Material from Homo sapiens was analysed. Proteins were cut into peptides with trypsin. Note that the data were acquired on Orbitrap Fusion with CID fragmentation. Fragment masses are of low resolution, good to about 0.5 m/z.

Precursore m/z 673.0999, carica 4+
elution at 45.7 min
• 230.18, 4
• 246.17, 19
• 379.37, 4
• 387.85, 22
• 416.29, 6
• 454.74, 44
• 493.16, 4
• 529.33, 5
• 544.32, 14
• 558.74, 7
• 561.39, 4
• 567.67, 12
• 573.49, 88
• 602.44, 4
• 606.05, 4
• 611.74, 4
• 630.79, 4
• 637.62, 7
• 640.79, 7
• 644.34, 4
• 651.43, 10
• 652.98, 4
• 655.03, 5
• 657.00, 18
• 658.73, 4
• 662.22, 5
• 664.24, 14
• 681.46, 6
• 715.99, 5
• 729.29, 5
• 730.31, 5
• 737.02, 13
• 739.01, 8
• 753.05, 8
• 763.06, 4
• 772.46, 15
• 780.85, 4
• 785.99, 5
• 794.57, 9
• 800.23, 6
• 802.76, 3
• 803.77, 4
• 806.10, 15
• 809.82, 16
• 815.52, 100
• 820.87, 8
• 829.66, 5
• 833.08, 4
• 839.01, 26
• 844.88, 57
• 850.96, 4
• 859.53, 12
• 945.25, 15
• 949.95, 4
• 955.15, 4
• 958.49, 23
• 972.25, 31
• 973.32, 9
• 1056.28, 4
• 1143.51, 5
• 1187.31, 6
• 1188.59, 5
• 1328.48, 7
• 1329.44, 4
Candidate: (tmt)-WQQQGDLQDTK(tmt)ENREEAR, probability 99%
Precursor error: +3.1 ppm | Protein match: Secretogranin-1 (CHGB, P05060) | Residues: 483-500 | Species: Homo sapiens | Measured neutral mass: 2688.370 Da | Order taken from the database: G5-D6, L7-Q8, T10-E12, N13-E16, A17-R18
What each peak is: {"246.17": "y2", "387.85": "y6(2+)", "416.29": "b1", "454.74": "y9(3+)", "544.32": "b2", "573.49": "y12(3+)", "644.34": "a3", "681.46": "y9(2+)", "739.01": "y10(2+)", "772.46": "a4 or b15(3+)", "815.52": "b16(3+)", "859.53": "y12(2+)", "945.25": "y14(2+)", "958.49": "b12(2+)", "972.25": "b6", "973.32": "b6 13C", "1328.48": "b9", "1329.44": "b9 13C"}